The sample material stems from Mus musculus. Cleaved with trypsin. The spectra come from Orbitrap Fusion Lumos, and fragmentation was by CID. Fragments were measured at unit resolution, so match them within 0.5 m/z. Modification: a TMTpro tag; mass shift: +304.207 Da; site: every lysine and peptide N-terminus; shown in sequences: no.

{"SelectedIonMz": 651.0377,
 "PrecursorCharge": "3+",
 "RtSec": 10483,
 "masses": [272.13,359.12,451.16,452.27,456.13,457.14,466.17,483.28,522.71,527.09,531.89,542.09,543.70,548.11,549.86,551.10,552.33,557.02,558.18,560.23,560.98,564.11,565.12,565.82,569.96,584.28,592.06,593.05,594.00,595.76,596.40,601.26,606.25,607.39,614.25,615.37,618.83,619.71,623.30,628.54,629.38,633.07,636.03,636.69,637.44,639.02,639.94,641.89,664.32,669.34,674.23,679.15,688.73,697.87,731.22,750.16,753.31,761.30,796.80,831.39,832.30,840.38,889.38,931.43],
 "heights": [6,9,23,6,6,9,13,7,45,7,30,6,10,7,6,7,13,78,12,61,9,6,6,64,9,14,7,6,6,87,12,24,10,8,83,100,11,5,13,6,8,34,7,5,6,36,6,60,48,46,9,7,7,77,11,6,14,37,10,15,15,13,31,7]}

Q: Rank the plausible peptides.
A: {"LFVPSTIGAFGPTSPR": "99%"}

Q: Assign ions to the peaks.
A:
272.13  y2 +PR
359.12  y3 +S
557.02  y5 +PT
614.25  y6 +G
761.30  y7 +F
832.30  y8 +A
889.38  y9 +G
552.33  y11^2 +TI
664.32  b3 +LFV
560.23  b8^2
669.34  b10^2 +AF
697.87  b11^2 +G
796.80  b13^2 +PT
840.38  b14^2 +S
931.43  b6-H2O
595.76  y12^2 or b9^2
831.39  b14-H2O^2 or b5-NH3
558.18  y5 iso1

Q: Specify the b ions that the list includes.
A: b3, b8, b10, b11, b13 and b14.

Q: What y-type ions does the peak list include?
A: y2, y3, y5, y6, y7, y8, y9 and y11.

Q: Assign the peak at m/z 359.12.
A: At m/z 359.12 the ion is y3, which denotes the last 3 residues (SPR), charge 1+.